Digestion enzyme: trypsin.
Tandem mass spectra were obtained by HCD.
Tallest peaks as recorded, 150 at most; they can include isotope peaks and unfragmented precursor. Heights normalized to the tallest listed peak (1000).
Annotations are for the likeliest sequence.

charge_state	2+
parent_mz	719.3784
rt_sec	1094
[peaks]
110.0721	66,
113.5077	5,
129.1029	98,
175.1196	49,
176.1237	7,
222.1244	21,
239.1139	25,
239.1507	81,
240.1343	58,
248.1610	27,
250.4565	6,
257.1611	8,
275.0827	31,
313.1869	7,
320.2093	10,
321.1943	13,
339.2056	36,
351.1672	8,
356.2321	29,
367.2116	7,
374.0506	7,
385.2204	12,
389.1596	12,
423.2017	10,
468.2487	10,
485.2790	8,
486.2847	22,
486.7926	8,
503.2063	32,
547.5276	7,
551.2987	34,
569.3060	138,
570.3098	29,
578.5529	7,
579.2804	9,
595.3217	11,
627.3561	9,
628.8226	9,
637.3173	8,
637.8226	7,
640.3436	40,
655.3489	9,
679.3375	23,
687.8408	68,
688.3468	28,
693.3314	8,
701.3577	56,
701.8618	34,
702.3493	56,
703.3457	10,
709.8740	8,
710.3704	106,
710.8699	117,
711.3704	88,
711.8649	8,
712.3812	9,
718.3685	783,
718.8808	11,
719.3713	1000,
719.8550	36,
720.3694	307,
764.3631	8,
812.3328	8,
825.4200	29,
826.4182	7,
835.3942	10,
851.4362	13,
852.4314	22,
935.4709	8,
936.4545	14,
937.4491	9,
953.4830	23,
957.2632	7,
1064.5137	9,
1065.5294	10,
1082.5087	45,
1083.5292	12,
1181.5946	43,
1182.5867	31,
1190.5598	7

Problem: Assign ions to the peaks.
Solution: Imm-H at 110.0721, y(1)-18 at 129.1029, HT internal at 239.1139, b(2)-18 at 239.1507, b(2)-17 at 240.1343, y(2) at 248.1610, b(2) at 257.1611, b(3)-17 at 339.2056, b(3) at 356.2321, y(3)-18 at 367.2116, y(3) at 385.2204, PSHT internal at 423.2017, b(4)-17 at 468.2487, y(5)-18 at 551.2987, y(5) at 569.3060, y(5) 13C at 570.3098, b(5)-18 at 595.3217, b(12)-18^2+ at 637.3173, b(12)-18^2+ 13C at 637.8226, y(6) at 640.3436, y(12)^2+ at 655.3489, parent-18^2+ at 710.3704, parent-17^2+ at 710.8699, parent-17^2+ 13C at 711.3704, y(8) at 825.4200, y(8) 13C at 826.4182, b(8)-18 at 851.4362, b(8)-17 at 852.4314, y(9)-18 at 935.4709, y(9)-17 at 936.4545, y(9) at 953.4830, y(10)-18 at 1064.5137, y(11) at 1181.5946

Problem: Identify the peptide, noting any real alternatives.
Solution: QKVEQNAAPSHTK [0.99]

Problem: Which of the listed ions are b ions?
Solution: b2 and b3.

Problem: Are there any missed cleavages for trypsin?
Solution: 1 altogether: after K2.

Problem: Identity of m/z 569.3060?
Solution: m/z 569.3060 corresponds to y(5), i.e. the last 5 residues (PSHTK), charge 1+.

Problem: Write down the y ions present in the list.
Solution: y2, y3, y5, y6, y8, y9, y11 and y12.